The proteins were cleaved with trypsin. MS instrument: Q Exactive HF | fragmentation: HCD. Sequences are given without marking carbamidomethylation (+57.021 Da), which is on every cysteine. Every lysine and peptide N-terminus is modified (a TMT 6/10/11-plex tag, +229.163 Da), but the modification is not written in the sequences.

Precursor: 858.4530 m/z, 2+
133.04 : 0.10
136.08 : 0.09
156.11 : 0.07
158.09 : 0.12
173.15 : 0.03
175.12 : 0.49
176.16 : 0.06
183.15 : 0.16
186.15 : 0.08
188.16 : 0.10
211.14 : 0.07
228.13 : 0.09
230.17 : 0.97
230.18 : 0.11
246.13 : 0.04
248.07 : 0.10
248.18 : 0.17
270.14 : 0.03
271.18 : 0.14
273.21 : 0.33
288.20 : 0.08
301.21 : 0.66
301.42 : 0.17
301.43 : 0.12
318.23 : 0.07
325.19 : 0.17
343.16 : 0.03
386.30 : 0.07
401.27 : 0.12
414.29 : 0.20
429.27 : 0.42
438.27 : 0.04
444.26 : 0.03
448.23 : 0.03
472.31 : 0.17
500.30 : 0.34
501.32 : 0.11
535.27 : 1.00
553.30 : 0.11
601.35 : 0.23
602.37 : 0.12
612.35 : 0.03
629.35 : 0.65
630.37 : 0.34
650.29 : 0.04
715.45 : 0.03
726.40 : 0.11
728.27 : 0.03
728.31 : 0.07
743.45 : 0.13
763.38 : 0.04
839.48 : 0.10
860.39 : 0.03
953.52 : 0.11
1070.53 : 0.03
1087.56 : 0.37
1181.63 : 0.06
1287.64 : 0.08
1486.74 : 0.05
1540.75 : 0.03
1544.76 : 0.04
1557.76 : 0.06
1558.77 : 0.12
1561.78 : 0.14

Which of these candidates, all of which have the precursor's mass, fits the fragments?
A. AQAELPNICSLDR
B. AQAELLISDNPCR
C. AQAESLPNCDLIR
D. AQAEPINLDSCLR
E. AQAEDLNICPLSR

Which one? D, AQAEPINLDSCLR. Looking at matched b and y ions, we get 11 for A, 7 for B, 8 for C, 16 for D and 7 for E.

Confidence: 0.99
Assigned peaks: 175.12 (y1+), 288.20 (y2+), 448.23 (y3+), 535.27 (y4+), 650.29 (y5+), 763.38 (y6+), 1087.56 (y9+), 1287.64 (y11+), 301.21 (b1+), 429.27 (b2+), 500.30 (b3+), 629.35 (b4+), 726.40 (b5+), 839.48 (b6+), 953.52 (b7+), 1181.63 (b9+), 158.09 (y1-NH3+), 271.18 (y2-NH3+), 860.39 (y7-NH3+), 1070.53 (y9-NH3+), 273.21 (a1+), 401.27 (a2+), 472.31 (a3+), 601.35 (a4+), 183.15 (internal PI-CO), 211.14 (internal PI), 228.13 (internal IN), 248.07 (internal SC), 325.19 (internal PIN), 343.16 (internal NLD), 438.27 (internal PINL), 553.30 (internal PINLD), 133.04 (immonium C(cam)), 230.17 (cleaved tag)